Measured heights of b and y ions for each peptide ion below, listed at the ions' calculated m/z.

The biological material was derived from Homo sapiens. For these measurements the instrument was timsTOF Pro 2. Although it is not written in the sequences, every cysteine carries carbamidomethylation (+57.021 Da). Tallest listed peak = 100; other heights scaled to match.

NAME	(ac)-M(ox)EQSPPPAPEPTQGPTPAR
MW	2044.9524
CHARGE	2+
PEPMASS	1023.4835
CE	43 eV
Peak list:
343.209: 88 y3
447.154: 48 b3
534.186: 89 b4
541.309: 73 y5
598.331: 100 y6
631.239: 97 b5
825.345: 72 b7
896.382: 39 b8
924.490: 26 y9
1150.585: 71 y11
1221.622: 35 y12
1318.675: 52 y13
1512.781: 33 y15
//

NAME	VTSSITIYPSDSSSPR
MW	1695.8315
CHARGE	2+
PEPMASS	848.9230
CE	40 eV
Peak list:
375.187: 52 b4
488.271: 39 b5
533.268: 55 y5
589.319: 39 b6
648.295: 35 y6
702.403: 33 b7
735.327: 46 y7
832.380: 100 y8
865.467: 29 b8
995.443: 67 y9
1108.527: 17 y10
1209.575: 26 y11
1322.659: 37 y12
//

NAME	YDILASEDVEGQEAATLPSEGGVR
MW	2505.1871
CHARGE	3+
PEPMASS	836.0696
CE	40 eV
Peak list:
351.182: 75 y7^2
388.230: 47 y4
392.182: 67 b3
458.248: 43 y9^2
517.273: 26 y5
576.303: 49 b5
686.347: 56 y14^2
701.358: 100 y7
792.377: 37 b7
814.442: 49 y8
907.404: 24 b8
915.489: 31 y9
986.527: 60 y10
1006.473: 9 b9
1192.537: 40 b11
//

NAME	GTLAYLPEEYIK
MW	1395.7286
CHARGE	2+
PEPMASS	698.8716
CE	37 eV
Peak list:
260.197: 67 y2
272.160: 39 b3
343.198: 86 b4
506.261: 70 b5
552.303: 42 y4
619.345: 34 b6
681.345: 44 y5
778.398: 100 y6
891.482: 67 y7
1054.546: 40 y8
1125.583: 44 y9
1238.667: 33 y10
//

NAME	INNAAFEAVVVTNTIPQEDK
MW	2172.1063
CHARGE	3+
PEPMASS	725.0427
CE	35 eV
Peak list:
228.134: 37 b2
413.214: 62 b4
484.251: 47 b5
616.294: 66 y5
631.320: 55 b6
729.378: 34 y6
830.425: 43 y7
831.400: 50 b8
916.475: 45 y17^2
930.468: 100 b9
944.468: 43 y8
1029.536: 43 b10
1045.516: 47 y9
1144.584: 64 y10
1243.653: 36 y11
//

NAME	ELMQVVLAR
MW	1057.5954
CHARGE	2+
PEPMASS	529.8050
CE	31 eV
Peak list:
359.240: 73 y3
374.174: 53 b3
458.309: 76 y4
502.233: 51 b4
557.377: 100 y5
601.301: 33 b5
685.436: 35 y6
816.476: 36 y7
//

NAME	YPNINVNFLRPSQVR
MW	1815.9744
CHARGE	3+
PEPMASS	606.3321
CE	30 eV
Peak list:
375.166: 36 b3
488.250: 51 b4
501.796: 43 y8^2
558.817: 50 y9^2
586.331: 29 y5
602.293: 29 b5
608.352: 34 y10^2
616.333: 53 b10^2
665.373: 58 y11^2
721.915: 100 y12^2
778.936: 86 y13^2
827.463: 68 y14^2
//

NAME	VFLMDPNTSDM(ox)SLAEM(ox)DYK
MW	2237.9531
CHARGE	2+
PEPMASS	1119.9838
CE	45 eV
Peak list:
247.144: 75 b2
425.203: 67 y3
491.269: 100 b4
572.238: 40 y4
606.296: 62 b5
701.281: 76 y5
772.318: 67 y6
918.439: 47 b8
972.434: 84 y8
1120.498: 92 b10
1633.672: 97 y14
//

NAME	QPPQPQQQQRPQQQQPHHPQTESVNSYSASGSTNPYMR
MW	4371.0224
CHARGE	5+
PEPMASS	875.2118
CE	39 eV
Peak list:
391.187: 66 y6^2
566.276: 65 y4
667.296: 35 y12^2
680.318: 68 y5
781.366: 41 y6
849.427: 68 b14^2
868.398: 98 y7
925.405: 52 y17^2
925.420: 100 y8
1012.452: 82 y9
1083.489: 27 y10
1147.568: 79 b19^2
1170.521: 72 y11
//

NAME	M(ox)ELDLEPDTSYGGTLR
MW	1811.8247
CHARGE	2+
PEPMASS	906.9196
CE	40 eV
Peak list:
277.085: 97 b2
390.169: 50 b3
446.272: 6 y4
505.196: 91 b4
618.280: 50 b5
666.357: 63 y6
747.323: 100 b6
753.389: 63 y7
1066.516: 61 y10
1195.559: 62 y11
1423.670: 45 y13
1536.754: 39 y14
//